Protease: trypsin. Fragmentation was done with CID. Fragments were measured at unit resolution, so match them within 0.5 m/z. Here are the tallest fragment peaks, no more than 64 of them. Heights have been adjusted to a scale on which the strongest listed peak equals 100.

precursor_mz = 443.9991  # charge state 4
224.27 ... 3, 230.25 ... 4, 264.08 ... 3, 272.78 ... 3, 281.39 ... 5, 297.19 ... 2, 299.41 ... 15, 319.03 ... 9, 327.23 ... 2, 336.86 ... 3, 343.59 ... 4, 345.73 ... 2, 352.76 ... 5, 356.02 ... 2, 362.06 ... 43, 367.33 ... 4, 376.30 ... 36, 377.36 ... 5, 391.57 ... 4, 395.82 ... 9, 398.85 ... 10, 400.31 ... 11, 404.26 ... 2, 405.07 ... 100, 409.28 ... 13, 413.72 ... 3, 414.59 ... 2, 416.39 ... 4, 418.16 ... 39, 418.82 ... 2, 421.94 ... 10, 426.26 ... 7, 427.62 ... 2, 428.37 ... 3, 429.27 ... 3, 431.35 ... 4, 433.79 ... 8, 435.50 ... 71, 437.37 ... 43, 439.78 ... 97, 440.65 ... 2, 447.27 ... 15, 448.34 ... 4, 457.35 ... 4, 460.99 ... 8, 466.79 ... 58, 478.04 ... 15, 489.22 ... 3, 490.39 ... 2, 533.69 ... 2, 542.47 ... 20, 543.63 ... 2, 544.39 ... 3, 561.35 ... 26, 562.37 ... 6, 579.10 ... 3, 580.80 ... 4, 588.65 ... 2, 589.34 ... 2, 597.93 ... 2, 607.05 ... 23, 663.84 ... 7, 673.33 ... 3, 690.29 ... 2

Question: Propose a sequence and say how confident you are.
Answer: (tmt)-HDDK(tmt)EENAK(tmt) (confidence 0.99)

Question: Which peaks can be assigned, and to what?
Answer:
ion	m/z
b6^3+	405.07
p-H2O^4+	439.78
b8^3+	466.79
b5^3+	362.06
y1	376.30
y3	561.35
b6^2+	607.05
b5^2+	542.47
b4^2+	478.04
b3^2+	299.41
y2	447.27
b4^3+	319.03
y3 13C	562.37
y1 13C	377.36
b1	367.33
y2 13C	448.34
y4^2+	345.73

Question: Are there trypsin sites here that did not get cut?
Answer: 1, located after K4.

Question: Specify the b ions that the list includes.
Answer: b1, b3, b4, b5, b6 and b8.

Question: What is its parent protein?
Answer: Contactin-4 (Cntn4, Q69Z26), residues 843 to 851.